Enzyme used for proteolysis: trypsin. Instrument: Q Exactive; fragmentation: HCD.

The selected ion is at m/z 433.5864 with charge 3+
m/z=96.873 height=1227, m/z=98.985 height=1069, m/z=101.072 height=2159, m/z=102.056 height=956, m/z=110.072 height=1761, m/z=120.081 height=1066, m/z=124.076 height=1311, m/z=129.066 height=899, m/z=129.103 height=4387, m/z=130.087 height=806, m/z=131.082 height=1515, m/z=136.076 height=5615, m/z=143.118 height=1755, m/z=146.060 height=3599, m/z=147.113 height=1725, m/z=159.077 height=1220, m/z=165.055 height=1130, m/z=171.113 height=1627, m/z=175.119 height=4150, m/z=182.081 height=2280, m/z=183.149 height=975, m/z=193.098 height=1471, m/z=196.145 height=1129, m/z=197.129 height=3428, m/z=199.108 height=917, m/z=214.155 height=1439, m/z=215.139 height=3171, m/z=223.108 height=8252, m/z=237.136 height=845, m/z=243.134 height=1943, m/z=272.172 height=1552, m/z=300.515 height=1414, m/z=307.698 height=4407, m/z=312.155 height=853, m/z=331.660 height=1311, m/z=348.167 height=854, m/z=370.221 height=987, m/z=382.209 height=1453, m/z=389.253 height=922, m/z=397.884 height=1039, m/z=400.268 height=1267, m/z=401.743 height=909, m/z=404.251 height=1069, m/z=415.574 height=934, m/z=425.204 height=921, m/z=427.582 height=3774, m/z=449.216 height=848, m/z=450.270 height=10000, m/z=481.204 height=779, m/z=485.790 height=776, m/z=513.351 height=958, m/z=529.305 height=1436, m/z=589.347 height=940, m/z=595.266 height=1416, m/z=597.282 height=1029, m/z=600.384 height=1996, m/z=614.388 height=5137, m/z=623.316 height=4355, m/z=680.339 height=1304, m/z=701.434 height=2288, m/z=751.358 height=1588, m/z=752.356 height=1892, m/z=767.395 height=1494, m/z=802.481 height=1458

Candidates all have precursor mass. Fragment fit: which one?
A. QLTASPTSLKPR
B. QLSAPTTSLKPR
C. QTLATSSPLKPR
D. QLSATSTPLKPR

Answer B: QLSAPTTSLKPR.

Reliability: high, 99%
Peaks accounted for:
m/z 101.072: a1
m/z 175.119: y1
m/z 214.155: a2
m/z 272.172: y2
m/z 312.155: b3-17
m/z 382.209: b4-18
m/z 400.268: y3
m/z 401.743: y7^2+
m/z 427.582: parent-18^3+
m/z 450.270: y8^2+
m/z 485.790: y9^2+
m/z 513.351: y4
m/z 529.305: y10^2+
m/z 600.384: y5
m/z 701.434: y6
m/z 802.481: y7